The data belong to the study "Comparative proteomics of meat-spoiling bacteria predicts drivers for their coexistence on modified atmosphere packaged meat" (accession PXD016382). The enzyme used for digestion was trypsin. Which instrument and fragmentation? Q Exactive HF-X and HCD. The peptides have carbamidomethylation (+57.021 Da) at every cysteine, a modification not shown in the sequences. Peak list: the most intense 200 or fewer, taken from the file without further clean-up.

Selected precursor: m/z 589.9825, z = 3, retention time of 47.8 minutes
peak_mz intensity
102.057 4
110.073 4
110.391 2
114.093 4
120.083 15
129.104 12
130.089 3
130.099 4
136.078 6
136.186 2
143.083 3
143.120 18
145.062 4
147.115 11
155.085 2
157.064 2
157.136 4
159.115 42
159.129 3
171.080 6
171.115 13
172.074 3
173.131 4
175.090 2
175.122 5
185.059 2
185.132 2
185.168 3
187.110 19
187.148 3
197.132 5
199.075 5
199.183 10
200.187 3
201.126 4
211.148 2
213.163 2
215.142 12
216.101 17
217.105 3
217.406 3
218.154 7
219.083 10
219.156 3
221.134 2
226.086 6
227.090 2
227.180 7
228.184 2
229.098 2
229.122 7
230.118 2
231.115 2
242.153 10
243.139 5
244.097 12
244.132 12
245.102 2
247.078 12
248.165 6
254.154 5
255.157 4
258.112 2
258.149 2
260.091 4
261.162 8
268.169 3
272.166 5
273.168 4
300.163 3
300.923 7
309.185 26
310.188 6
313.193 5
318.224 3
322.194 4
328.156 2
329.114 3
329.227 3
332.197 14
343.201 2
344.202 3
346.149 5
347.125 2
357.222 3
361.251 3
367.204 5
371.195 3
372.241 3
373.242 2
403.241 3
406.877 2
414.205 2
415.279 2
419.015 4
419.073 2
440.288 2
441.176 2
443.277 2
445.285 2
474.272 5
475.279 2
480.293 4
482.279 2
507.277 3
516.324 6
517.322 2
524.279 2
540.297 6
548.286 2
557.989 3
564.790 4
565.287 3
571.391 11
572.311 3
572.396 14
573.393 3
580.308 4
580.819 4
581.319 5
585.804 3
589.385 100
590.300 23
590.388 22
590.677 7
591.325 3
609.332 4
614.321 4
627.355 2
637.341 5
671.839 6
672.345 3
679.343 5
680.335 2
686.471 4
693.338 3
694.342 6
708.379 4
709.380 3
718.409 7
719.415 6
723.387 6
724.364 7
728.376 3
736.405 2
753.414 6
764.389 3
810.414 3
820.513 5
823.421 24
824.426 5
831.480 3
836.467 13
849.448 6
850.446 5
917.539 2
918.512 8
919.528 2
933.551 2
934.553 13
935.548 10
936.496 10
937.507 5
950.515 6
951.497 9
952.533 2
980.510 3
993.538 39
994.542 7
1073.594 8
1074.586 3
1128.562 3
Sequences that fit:
1. GLAALDVDM(+15.99)INVHAAGGK (confidence 0.99)
Mods: oxidation on M9
Calculated mass: 1766.8985 Da
Explained intensity: 15%
Backbone bonds with an ion: 11 of 17
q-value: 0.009
Precursor neutral mass: 1766.926 Da
Ion assignments: 187.110 [y2-NH3+] | 143.120 [a2+] | 332.197 [y4+] | 171.115 [b2+] | 244.132 [y3-NH3+] | 129.104 [y1-H2O+] | 147.115 [y1+] | 242.153 [b3+] | 261.162 [y3+] | 753.414 [y8+] | 671.839 [y13++] | 540.297 [y6+] | 313.193 [b4+] | 110.073 [H immonium] | 564.790 [y11++] | 614.321 [y12++] | 130.089 [y1-NH3+] | 565.287 [y11++ 13C] | 728.376 [y14++] | 1128.562 [y11+] | 672.345 [y13++ 13C]
Another precursor seems to contribute: EILDAYGLER/2 at m/z 589.82, with 175.122 [y1+] | 243.139 [b2+] | 474.272 [y4+] | 637.341 [y5+] | 708.379 [y6+] | 936.496 [y8+]